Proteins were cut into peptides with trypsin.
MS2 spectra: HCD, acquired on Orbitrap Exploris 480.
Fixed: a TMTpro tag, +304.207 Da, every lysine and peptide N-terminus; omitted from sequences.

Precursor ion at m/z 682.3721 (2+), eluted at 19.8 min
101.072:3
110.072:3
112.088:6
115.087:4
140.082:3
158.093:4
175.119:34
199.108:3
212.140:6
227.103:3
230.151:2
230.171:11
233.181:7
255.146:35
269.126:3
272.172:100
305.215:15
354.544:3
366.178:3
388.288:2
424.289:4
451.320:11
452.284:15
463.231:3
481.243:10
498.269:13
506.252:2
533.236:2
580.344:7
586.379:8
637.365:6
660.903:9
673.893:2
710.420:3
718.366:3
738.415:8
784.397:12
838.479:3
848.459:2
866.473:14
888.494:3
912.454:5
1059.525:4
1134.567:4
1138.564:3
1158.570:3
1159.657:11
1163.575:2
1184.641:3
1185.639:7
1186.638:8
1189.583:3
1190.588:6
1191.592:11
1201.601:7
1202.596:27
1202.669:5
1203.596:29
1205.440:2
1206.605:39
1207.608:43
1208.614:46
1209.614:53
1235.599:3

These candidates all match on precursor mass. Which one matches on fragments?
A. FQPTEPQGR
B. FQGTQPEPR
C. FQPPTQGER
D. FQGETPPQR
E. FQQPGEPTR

Option B. Matched b and y ions: 5 for A, 10 for B, 5 for C, 6 for D and 5 for E.

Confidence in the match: very strong
Fragment assignments: y1 +R 175.12; y2 +P 272.17; y4 +PE 498.27; y7 +GTQ 784.40; y8 +Q 912.45; b1 +F 452.28; b2 +Q 580.34; b3 +G 637.37; b4 +T 738.42; b5 +Q 866.47; y1-NH3 158.09; y2-NH3 255.15; y4-NH3 481.24; b5-H2O 848.46; a1 424.29; a4 710.42; a5 838.48; immonium Q 101.07; immonium R-NH3 112.09; whole tag 305.22